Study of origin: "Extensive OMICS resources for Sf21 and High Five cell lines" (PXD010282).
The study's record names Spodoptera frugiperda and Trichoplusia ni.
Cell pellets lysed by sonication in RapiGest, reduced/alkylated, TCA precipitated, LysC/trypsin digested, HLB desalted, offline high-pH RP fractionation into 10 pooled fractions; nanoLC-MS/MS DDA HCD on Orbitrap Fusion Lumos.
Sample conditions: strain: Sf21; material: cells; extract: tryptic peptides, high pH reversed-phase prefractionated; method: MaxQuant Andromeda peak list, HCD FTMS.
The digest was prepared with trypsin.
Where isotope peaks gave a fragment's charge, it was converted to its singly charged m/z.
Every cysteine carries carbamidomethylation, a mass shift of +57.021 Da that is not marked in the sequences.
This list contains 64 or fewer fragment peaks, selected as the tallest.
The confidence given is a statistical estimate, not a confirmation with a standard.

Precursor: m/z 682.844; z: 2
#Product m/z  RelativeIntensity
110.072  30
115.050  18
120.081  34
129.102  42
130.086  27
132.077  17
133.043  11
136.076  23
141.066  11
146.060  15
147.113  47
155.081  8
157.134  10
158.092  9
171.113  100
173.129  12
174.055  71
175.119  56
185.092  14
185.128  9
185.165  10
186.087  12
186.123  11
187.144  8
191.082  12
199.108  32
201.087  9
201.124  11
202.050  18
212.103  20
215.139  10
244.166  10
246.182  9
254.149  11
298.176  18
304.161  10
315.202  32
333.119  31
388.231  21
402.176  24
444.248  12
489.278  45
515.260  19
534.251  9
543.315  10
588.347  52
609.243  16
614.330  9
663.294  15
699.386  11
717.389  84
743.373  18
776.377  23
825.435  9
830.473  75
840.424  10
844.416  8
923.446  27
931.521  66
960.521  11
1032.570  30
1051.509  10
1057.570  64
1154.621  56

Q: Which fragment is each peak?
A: 175.12 is y1 +R, 388.23 is y4 +GGV, 489.28 is y5 +T, 588.35 is y6 +V, 717.39 is y7 +E, 830.47 is y8 +L, 931.52 is y9 +T, 1032.57 is y10 +T, 115.05 is b2 +GG, 333.12 is b3 +W[Dioxidation], 158.09 is y1-NH3

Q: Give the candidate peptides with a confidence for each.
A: GGW[Dioxidation]TTLEVTGGVR
ID confidence: 0.90

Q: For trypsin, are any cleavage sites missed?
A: None present.

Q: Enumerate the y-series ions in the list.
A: y1, y4, y5, y6, y7, y8, y9 and y10.

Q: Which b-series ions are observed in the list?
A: b2 and b3.

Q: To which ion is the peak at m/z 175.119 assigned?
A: The peak at m/z 175.119 is assigned to y1, which represents the last residue (R), charge 1+.